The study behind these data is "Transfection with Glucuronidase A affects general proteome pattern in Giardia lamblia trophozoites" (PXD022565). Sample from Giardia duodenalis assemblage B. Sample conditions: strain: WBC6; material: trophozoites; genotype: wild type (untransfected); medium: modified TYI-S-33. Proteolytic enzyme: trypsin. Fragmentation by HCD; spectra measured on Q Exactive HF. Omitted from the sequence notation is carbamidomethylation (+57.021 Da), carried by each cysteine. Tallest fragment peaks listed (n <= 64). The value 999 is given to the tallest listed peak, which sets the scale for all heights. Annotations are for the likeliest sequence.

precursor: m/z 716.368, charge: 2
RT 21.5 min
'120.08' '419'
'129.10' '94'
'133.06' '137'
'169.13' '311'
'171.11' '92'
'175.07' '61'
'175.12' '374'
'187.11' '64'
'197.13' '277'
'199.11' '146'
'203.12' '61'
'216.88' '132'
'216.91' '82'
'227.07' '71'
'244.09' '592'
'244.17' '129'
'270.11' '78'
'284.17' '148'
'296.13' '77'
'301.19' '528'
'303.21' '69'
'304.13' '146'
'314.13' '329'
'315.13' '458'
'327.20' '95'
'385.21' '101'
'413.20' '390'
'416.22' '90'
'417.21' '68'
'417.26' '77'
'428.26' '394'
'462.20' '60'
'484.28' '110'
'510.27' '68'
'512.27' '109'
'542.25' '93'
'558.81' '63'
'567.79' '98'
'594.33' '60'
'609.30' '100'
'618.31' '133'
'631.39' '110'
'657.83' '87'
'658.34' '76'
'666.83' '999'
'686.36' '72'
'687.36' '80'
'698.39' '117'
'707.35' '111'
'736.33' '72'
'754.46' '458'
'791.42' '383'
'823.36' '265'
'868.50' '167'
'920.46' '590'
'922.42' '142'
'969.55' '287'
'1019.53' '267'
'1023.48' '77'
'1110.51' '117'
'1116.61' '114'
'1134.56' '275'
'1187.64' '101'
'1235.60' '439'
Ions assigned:
175.12	y1+ +R
303.21	y2+ +K
417.26	y3+ +N
631.39	y5+ +TI
791.42	y6+ +C
920.46	y7+ +E
1019.53	y8+ +V
510.27	y8++
1134.56	y9+ +D
567.79	y9++
1235.60	y10+ +T
618.31	y10++
666.83	y11++ +P
197.13	b2+ +VP
413.20	b4+ +TD
512.27	b5+ +V
609.30	y10-H2O++
657.83	y11-H2O++
169.13	a2+
385.21	a4+
484.28	a5+
171.11	internal-PT-CO
199.11	internal-PT
296.13	internal-PTD-H2O
314.13	internal-PTD
Match: VPTDVECTINKR
Match confidence: 99%
Other possibilities: -
Calculated monoisotopic mass: 1430.7188 Da
Intensity explained: 49%
Bonds covered: 10 of 11
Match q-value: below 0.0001
Stretches of unproven order: T8-I9
Probably mixed in: DQAFTNPTKPVGR (2+, m/z 715.87): b2+ 244.09, b3+ 315.13, y4+ 428.26, b4+ 462.20, y7+ 754.46, y8+ 868.50, y9+ 969.55